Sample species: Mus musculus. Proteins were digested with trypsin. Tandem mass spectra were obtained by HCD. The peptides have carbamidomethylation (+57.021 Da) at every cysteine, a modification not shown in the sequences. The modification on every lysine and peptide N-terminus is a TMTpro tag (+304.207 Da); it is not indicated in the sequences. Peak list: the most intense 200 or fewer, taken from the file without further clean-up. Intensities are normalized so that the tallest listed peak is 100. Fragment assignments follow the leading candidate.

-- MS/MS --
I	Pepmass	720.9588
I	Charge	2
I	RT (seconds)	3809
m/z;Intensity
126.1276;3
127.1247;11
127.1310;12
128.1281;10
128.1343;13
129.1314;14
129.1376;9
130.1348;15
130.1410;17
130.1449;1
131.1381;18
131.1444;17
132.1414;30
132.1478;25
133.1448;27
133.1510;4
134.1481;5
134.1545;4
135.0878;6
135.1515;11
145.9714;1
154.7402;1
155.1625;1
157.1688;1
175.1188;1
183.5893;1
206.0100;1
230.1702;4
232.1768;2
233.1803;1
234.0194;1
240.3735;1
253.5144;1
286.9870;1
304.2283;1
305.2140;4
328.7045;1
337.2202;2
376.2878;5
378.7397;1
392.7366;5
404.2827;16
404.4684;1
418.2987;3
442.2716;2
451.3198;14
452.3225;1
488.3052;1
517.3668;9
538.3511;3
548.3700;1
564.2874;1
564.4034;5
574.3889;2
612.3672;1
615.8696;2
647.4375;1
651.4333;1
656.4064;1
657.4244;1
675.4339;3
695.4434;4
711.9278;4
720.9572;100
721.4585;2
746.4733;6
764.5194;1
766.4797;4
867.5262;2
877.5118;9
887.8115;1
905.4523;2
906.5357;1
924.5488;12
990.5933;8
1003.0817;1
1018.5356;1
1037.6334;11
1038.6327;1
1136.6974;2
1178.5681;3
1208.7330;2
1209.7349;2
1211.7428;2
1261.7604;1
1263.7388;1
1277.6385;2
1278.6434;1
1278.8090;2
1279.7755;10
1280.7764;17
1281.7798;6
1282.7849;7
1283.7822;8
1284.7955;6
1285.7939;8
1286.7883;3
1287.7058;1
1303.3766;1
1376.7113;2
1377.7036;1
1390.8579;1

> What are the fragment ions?
720.9572 parent^2, 132.1414 reporter ion, 133.1448 reporter ion, 132.1478 reporter ion, 131.1381 reporter ion, 130.1410 reporter ion, 131.1444 reporter ion, 404.2827 b(1), 130.1348 reporter ion, 129.1314 reporter ion, 451.3198 y(1), 128.1343 reporter ion, 924.5488 y(6), 127.1310 reporter ion, 127.1247 reporter ion, 135.1515 reporter ion, 1037.6334 y(7), 128.1281 reporter ion, 877.5118 b(6), 517.3668 b(2), 129.1376 reporter ion, 990.5933 b(7), 746.4733 b(5), 134.1481 reporter ion, 564.4034 y(2), 376.2878 a(1), 695.4434 y(3), 133.1510 reporter ion, 134.1545 reporter ion, 305.2140 cleaved tag, 766.4797 y(4), 675.4339 b(4), 126.1276 reporter ion, 867.5262 y(5), 721.4585 parent^2 isotope, 574.3889 b(3), 130.1449 reporter ion, 1038.6327 y(7) isotope, 657.4244 b(4)-H2O, 452.3225 y(1) isotope, 647.4375 a(4), 906.5357 y(6)-H2O

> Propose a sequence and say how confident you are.
VIGTAMIK
Confidence in the match: secure

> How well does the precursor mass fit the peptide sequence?
That is an error of 0.0 ppm, since the calculated m/z is 720.9588.

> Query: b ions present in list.
b1, b2, b3, b4, b5, b6 and b7.